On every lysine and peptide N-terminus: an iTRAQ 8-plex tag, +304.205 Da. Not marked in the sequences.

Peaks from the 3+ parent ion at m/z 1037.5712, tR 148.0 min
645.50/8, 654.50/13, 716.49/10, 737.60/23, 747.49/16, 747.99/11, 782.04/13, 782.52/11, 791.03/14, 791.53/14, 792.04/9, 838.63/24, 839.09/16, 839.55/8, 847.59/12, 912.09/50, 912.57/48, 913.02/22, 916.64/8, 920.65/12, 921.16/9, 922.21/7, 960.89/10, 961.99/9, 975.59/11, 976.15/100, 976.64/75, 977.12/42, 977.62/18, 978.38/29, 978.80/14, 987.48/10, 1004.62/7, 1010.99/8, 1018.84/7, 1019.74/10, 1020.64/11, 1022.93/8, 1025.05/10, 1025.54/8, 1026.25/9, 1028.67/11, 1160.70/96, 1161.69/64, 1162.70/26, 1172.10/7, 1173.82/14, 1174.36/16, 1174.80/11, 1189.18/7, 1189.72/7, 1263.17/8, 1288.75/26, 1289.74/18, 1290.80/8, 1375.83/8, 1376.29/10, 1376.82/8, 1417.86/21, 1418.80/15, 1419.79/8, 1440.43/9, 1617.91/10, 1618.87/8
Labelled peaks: y6 716.49, y8 916.64, y10 1160.70, y11 1288.75, y12 1417.86, y14 1617.91, b1 737.60, b7++ 654.50, b8++ 747.49, b9++ 791.03, b10++ 847.59, b11++ 912.09, b12++ 976.15, b13++ 1025.05, b17++ 1263.17, b19++ 1375.83, b20++ 1440.43, b16-H2O++ 1189.18, y10 iso1 1161.69, y11 iso1 1289.74, y12 iso1 1418.80, y14 iso1 1618.87
Rank 1: KPSSVSLWSLEQPFSIELIEGR [firm, 99%]
PTMs: only the fixed ones; Mass error: -11.4 ppm; Intensity explained: 47%; Order not shown by the fragments: P2-L7, S15-I16, G21-R22

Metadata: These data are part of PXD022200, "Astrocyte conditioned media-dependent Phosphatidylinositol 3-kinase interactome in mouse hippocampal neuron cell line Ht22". The origin of the sample is Mus musculus. Enzymatic digestion was performed using trypsin. Run on Orbitrap Fusion, fragmented with CID. MS2 resolution: low (0.5 m/z tolerance).